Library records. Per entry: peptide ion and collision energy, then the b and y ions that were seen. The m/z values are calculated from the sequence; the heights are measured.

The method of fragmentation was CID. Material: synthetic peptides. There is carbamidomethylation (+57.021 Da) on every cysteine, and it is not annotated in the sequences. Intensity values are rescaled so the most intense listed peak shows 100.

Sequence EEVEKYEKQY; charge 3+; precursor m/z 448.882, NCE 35
<peaks>
(182.081,27) [y1];
(259.092,1) [b2];
(284.142,3) [y4 2+];
(308.153,1) [b5 2+];
(310.140,2) [y2];
(358.161,10) [b3];
(365.674,11) [y5 2+];
(389.685,3) [b6 2+];
(429.721,100) [y6 2+];
(438.235,15) [y3];
(454.206,1) [b7 2+];
(487.203,5) [b4];
(494.243,87) [y7 2+];
(518.253,1) [b8 2+];
(543.777,57) [y8 2+];
(567.277,17) [y4];
(582.283,41) [b9 2+];
(608.298,1) [y9 2+];
(615.298,1) [b5];
(730.341,3) [y5];
(778.362,1) [b6];
(858.436,1) [y6];
(907.404,1) [b7];
(1035.499,1) [b8]
</peaks>

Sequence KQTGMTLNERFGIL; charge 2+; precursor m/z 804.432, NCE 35
<peaks>
(245.186,1) [y2];
(257.161,5) [b2];
(302.207,1) [y3];
(358.208,3) [b3];
(415.230,1) [b4];
(437.726,1) [b8 2+];
(449.276,3) [y4];
(481.277,1) [y8 2+];
(502.247,3) [b9 2+];
(546.270,7) [b5];
(580.298,5) [b10 2+];
(597.321,3) [y10 2+];
(605.377,28) [y5];
(625.832,1) [y11 2+];
(647.318,5) [b6];
(653.832,7) [b11 2+];
(676.356,2) [y12 2+];
(682.343,12) [b12 2+];
(734.420,18) [y6];
(738.885,100) [b13 2+];
(740.385,23) [y13 2+];
(760.402,13) [b7];
(848.462,42) [y7];
(874.445,4) [b8];
(961.547,31) [y8];
(1003.488,11) [b9];
(1062.594,50) [y9];
(1159.589,6) [b10];
(1193.635,14) [y10];
(1250.656,38) [y11];
(1306.657,1) [b11];
(1351.704,83) [y12];
(1363.679,1) [b12];
(1476.763,1) [b13];
(1479.762,19) [y13]
</peaks>

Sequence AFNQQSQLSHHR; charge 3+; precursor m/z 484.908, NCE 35
<peaks>
(156.593,1) [y2 2+];
(175.119,1) [y1];
(219.113,7) [b2];
(225.122,1) [y3 2+];
(268.638,1) [y4 2+];
(312.178,1) [y2];
(325.180,1) [y5 2+];
(333.156,1) [b3];
(389.209,1) [y6 2+];
(432.725,6) [y7 2+];
(449.237,1) [y3];
(461.214,10) [b4];
(496.755,3) [y8 2+];
(536.269,1) [y4];
(560.784,10) [y9 2+];
(571.273,1) [b10 2+];
(589.273,1) [b5];
(617.805,100) [y10 2+];
(639.802,1) [b11 2+];
(649.353,1) [y5];
(676.305,1) [b6];
(691.340,3) [y11 2+];
(777.411,1) [y6];
(804.363,1) [b7];
(864.443,1) [y7];
(917.448,1) [b8];
(992.502,1) [y8];
(1004.480,1) [b9];
(1141.538,1) [b10]
</peaks>

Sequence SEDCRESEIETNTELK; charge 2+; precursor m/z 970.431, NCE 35
<peaks>
(389.239,1) [y3];
(474.256,1) [y8 2+];
(490.287,4) [y4];
(492.139,1) [b4];
(497.183,1) [b8 2+];
(538.777,1) [y9 2+];
(553.725,1) [b9 2+];
(582.293,1) [y10 2+];
(604.330,4) [y5];
(646.814,1) [y11 2+];
(648.241,2) [b5];
(668.770,2) [b11 2+];
(705.378,15) [y6];
(724.865,1) [y12 2+];
(725.791,2) [b12 2+];
(776.315,4) [b13 2+];
(777.283,5) [b6];
(804.880,100) [y13 2+];
(834.420,10) [y7];
(840.836,2) [b14 2+];
(862.394,20) [y14 2+];
(864.315,3) [b7];
(897.378,3) [b15 2+];
(926.915,2) [y15 2+];
(947.504,9) [y8];
(993.358,16) [b8];
(1076.547,3) [y9];
(1106.442,17) [b9];
(1163.579,4) [y10];
(1235.484,27) [b10];
(1292.622,5) [y11];
(1336.532,6) [b11];
(1448.723,1) [y12];
(1450.575,6) [b12];
(1551.623,2) [b13];
(1608.753,1) [y13];
(1680.665,16) [b14];
(1793.749,8) [b15]
</peaks>

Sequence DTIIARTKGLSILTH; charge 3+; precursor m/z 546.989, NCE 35
<peaks>
(156.077,7) [y1];
(217.082,12) [b2];
(242.150,1) [y4 2+];
(257.124,7) [y2];
(330.166,16) [b3];
(342.208,3) [y6 2+];
(370.208,6) [y3];
(386.222,2) [b7 2+];
(434.766,1) [y8 2+];
(443.250,8) [b4];
(450.269,1) [b8 2+];
(478.780,6) [b9 2+];
(483.293,6) [y4];
(485.290,3) [y9 2+];
(514.287,5) [b5];
(535.322,22) [b10 2+];
(563.341,11) [y10 2+];
(570.325,38) [y5];
(578.838,1) [b11 2+];
(598.859,80) [y11 2+];
(635.380,4) [b12 2+];
(655.401,91) [y12 2+];
(670.388,6) [b6];
(683.409,12) [y6];
(691.922,4) [b13 2+];
(711.943,100) [y13 2+];
(740.430,40) [y7];
(742.446,21) [b14 2+];
(762.467,1) [y14 2+];
(771.436,5) [b7];
(868.525,1) [y8];
(899.531,4) [b8];
(956.552,1) [b9];
(969.573,1) [y9];
(1069.636,1) [b10];
(1156.668,1) [b11];
(1269.753,1) [b12]
</peaks>

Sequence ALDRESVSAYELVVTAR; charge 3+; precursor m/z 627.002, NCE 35
<peaks>
(175.119,1) [y1];
(185.128,1) [b2];
(223.640,1) [y4 2+];
(246.156,19) [y2];
(273.174,1) [y5 2+];
(293.153,2) [b5 2+];
(300.155,1) [b3];
(329.716,3) [y6 2+];
(347.204,40) [y3];
(386.203,1) [b7 2+];
(394.237,2) [y7 2+];
(429.719,2) [b8 2+];
(446.272,89) [y4];
(456.257,4) [b4];
(465.238,4) [b9 2+];
(475.769,8) [y8 2+];
(511.287,3) [y9 2+];
(545.341,62) [y5];
(546.770,29) [b10 2+];
(554.803,6) [y10 2+];
(585.299,6) [b5];
(604.338,7) [y11 2+];
(611.291,28) [b11 2+];
(658.425,49) [y6];
(667.833,39) [b12 2+];
(672.331,2) [b6];
(712.375,2) [y13 2+];
(717.367,100) [b13 2+];
(766.901,59) [b14 2+];
(771.400,9) [b7];
(787.467,17) [y7];
(790.426,2) [y14 2+];
(817.425,56) [b15 2+];
(847.939,3) [y15 2+];
(852.944,3) [b16 2+];
(858.432,4) [b8];
(904.481,1) [y16 2+];
(929.469,10) [b9];
(950.531,7) [y8];
(1021.568,1) [y9];
(1092.532,3) [b10];
(1108.600,2) [y10];
(1207.668,1) [y11];
(1221.575,5) [b11];
(1294.700,1) [y12];
(1334.659,2) [b12];
(1433.727,1) [b13]
</peaks>

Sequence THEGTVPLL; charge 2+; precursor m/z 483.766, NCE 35
<peaks>
(213.093,1) [b4 2+];
(239.114,1) [b2];
(245.186,3) [y2];
(313.151,1) [b6 2+];
(342.239,100) [y3];
(361.677,22) [b7 2+];
(368.156,1) [b3];
(418.219,29) [b8 2+];
(425.178,1) [b4];
(433.243,1) [y8 2+];
(441.307,4) [y4];
(526.226,3) [b5];
(542.355,1) [y5];
(599.376,1) [y6];
(625.294,100) [b6];
(722.347,3) [b7];
(728.419,1) [y7];
(835.431,28) [b8];
(865.478,1) [y8]
</peaks>

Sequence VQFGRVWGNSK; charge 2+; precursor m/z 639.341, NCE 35
<peaks>
(228.134,27) [b2];
(234.145,14) [y2];
(294.666,1) [b5 2+];
(296.148,1) [y5 2+];
(344.200,1) [b6 2+];
(348.188,5) [y3];
(375.203,7) [b3];
(405.209,36) [y4];
(432.224,1) [b4];
(437.240,1) [b7 2+];
(452.243,2) [y8 2+];
(522.772,2) [b9 2+];
(525.778,49) [y9 2+];
(588.325,20) [b5];
(589.807,57) [y10 2+];
(591.289,41) [y5];
(687.394,26) [b6];
(690.357,14) [y6];
(846.458,5) [y7];
(873.473,50) [b7];
(903.480,34) [y8];
(930.494,24) [b8];
(1044.537,40) [b9];
(1050.548,100) [y9];
(1131.569,29) [b10];
(1178.607,2) [y10]
</peaks>

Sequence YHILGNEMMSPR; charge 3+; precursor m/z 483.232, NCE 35
<peaks>
(151.068,1) [b2 2+];
(175.119,1) [y1];
(180.106,1) [y3 2+];
(245.626,6) [y4 2+];
(264.152,1) [b4 2+];
(272.172,6) [y2];
(301.130,3) [b2];
(311.146,19) [y5 2+];
(349.685,2) [b6 2+];
(359.204,52) [y3];
(375.667,2) [y6 2+];
(414.206,45) [b7 2+];
(414.214,45) [b3];
(432.689,6) [y7 2+];
(461.199,4) [y8 2+];
(490.244,100) [y4];
(517.742,2) [y9 2+];
(527.298,6) [b4];
(545.246,41) [b9 2+];
(574.284,1) [y10 2+];
(584.319,3) [b5];
(588.762,5) [b10 2+];
(621.285,28) [y5];
(637.289,1) [b11 2+];
(642.813,1) [y11 2+];
(698.362,6) [b6];
(750.327,1) [y6];
(827.405,31) [b7];
(864.370,1) [y7];
(921.392,1) [y8];
(958.445,8) [b8];
(1034.476,1) [y9];
(1089.486,1) [b9];
(1147.560,1) [y10];
(1284.619,1) [y11]
</peaks>

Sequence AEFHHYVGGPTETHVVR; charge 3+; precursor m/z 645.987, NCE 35
<peaks>
(201.087,3) [b2];
(243.111,1) [b4 2+];
(255.661,7) [y4 2+];
(274.187,10) [y2];
(306.185,9) [y5 2+];
(348.155,1) [b3];
(370.706,2) [y6 2+];
(373.256,22) [y3];
(393.172,12) [b6 2+];
(421.230,3) [y7 2+];
(442.706,13) [b7 2+];
(469.756,57) [y8 2+];
(471.217,8) [b8 2+];
(485.214,26) [b4];
(498.267,32) [y9 2+];
(499.728,21) [b9 2+];
(510.315,41) [y4];
(526.778,42) [y10 2+];
(548.254,8) [b10 2+];
(576.312,38) [y11 2+];
(598.778,13) [b11 2+];
(611.362,55) [y5];
(622.273,33) [b5];
(657.844,28) [y12 2+];
(663.299,17) [b12 2+];
(713.823,15) [b13 2+];
(726.373,100) [y13 2+];
(740.405,37) [y6];
(782.352,17) [b14 2+];
(785.337,32) [b6];
(794.903,24) [y14 2+];
(831.887,19) [b15 2+];
(841.453,26) [y7];
(868.437,26) [y15 2+];
(881.421,23) [b16 2+];
(884.405,41) [b7];
(938.505,20) [y8];
(941.426,20) [b8];
(995.527,9) [y9];
(998.448,41) [b9];
(1052.548,41) [y10];
(1095.501,1) [b10];
(1151.617,12) [y11];
(1196.548,1) [b11];
(1314.680,3) [y12];
(1325.591,4) [b12];
(1426.639,1) [b13];
(1451.739,1) [y13]
</peaks>

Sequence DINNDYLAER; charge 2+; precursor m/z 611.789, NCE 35
<peaks>
(175.119,3) [y1];
(229.118,19) [b2];
(304.162,23) [y2];
(326.177,1) [y5 2+];
(343.161,7) [b3];
(375.199,51) [y3];
(440.712,3) [y7 2+];
(457.204,10) [b4];
(488.283,34) [y4];
(497.733,100) [y8 2+];
(554.275,6) [y9 2+];
(572.231,23) [b5];
(651.346,39) [y5];
(735.294,11) [b6];
(766.373,27) [y6];
(848.378,19) [b7];
(880.416,28) [y7];
(919.416,13) [b8];
(994.459,90) [y8];
(1048.458,10) [b9]
</peaks>

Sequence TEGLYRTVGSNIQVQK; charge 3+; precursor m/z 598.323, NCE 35
<peaks>
(187.624,1) [y3 2+];
(231.098,7) [b2];
(275.171,1) [y2];
(288.119,2) [b3];
(308.195,1) [y5 2+];
(360.687,1) [b6 2+];
(365.216,1) [y6 2+];
(374.240,2) [y3];
(401.203,3) [b4];
(408.732,1) [y7 2+];
(411.211,1) [b7 2+];
(437.243,2) [y8 2+];
(460.745,3) [b8 2+];
(489.256,2) [b9 2+];
(502.298,3) [y4];
(532.772,1) [b10 2+];
(537.301,2) [y10 2+];
(564.266,2) [b5];
(589.794,12) [b11 2+];
(615.352,5) [y11 2+];
(615.382,5) [y5];
(646.336,3) [b12 2+];
(696.883,23) [y12 2+];
(710.365,2) [b13 2+];
(720.367,1) [b6];
(729.425,2) [y6];
(753.425,6) [y13 2+];
(759.899,2) [b14 2+];
(781.936,100) [y14 2+];
(816.457,1) [y7];
(821.415,1) [b7];
(823.928,4) [b15 2+];
(846.457,4) [y15 2+];
(873.479,10) [y8];
(920.484,2) [b8];
(972.547,1) [y9];
(977.505,1) [b9];
(1064.537,1) [b10];
(1073.595,1) [y10];
(1178.580,1) [b11];
(1229.696,1) [y11];
(1291.664,1) [b12];
(1419.723,1) [b13]
</peaks>

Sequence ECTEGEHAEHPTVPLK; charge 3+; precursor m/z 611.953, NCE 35
<peaks>
(179.128,1) [y3 2+];
(260.197,1) [y2];
(279.186,1) [y5 2+];
(290.081,5) [b2];
(327.713,20) [y6 2+];
(357.250,9) [y3];
(391.128,1) [b3];
(396.242,7) [y7 2+];
(456.318,3) [y4];
(460.764,4) [y8 2+];
(496.282,25) [y9 2+];
(520.171,2) [b4];
(522.190,2) [b9 2+];
(557.366,6) [y5];
(564.812,26) [y10 2+];
(577.192,1) [b5];
(590.720,10) [b10 2+];
(629.333,9) [y11 2+];
(654.419,44) [y6];
(657.844,97) [y12 2+];
(689.770,2) [b12 2+];
(722.365,38) [y13 2+];
(739.304,5) [b13 2+];
(772.889,100) [y14 2+];
(787.831,1) [b14 2+];
(791.477,5) [y7];
(843.294,3) [b7];
(914.331,1) [b8];
(920.520,1) [y8];
(991.557,1) [y9];
(1043.373,1) [b9];
(1180.432,1) [b10];
(1477.601,1) [b13]
</peaks>